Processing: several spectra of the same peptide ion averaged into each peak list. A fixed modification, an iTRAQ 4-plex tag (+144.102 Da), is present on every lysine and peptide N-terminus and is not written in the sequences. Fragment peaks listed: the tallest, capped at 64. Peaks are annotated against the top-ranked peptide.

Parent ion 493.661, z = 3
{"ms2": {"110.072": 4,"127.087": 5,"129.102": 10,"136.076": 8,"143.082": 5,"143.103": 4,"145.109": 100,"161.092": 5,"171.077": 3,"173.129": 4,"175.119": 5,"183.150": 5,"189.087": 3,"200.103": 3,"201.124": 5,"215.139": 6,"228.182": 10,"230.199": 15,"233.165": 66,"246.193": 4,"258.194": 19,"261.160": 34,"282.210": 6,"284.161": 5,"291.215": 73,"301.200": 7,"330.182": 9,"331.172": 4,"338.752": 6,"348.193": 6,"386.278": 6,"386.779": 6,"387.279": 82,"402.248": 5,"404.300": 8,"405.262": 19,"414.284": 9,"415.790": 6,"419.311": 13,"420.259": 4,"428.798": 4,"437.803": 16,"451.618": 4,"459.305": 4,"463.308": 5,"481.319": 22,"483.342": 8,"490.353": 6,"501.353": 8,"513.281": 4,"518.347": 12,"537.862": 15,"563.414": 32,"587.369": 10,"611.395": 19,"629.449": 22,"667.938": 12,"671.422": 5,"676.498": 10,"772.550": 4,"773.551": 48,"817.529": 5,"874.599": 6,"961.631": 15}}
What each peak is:
- y1, 291.215
- y2, 563.414
- y2(2+), 282.210
- y3, 676.498
- y3(2+), 338.752
- y4, 773.551
- y4(2+), 387.279
- y5, 874.599
- y5(2+), 437.803
- y6, 961.631
- y6(2+), 481.319
- y7(2+), 537.862
- y8(2+), 611.395
- b1, 258.194
- b2, 405.262
- b3, 518.347
- y5-H2O(2+), 428.798
- b4-H2O, 587.369
- a1, 230.199
- a3, 490.353
- int ST-CO, 161.092
- int ST-H2O, 171.077
- int IS-CO, 173.129
- int ST, 189.087
- int IS, 201.124
- int FI-CO, 233.165
- int FI, 261.160
- int FIS-H2O, 330.182
- int FIS, 348.193
- int PLK, 483.342
- intact tag, 145.109
Proposed peptide: IFISTPLKK, 0.99
Modifications: only the fixed ones; Calculated monoisotopic mass: 1477.9598 Da; Bond coverage: 8 of 8; Order not shown by the fragments: none

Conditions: Sample from Plasmodium falciparum. Fragmentation = HCD.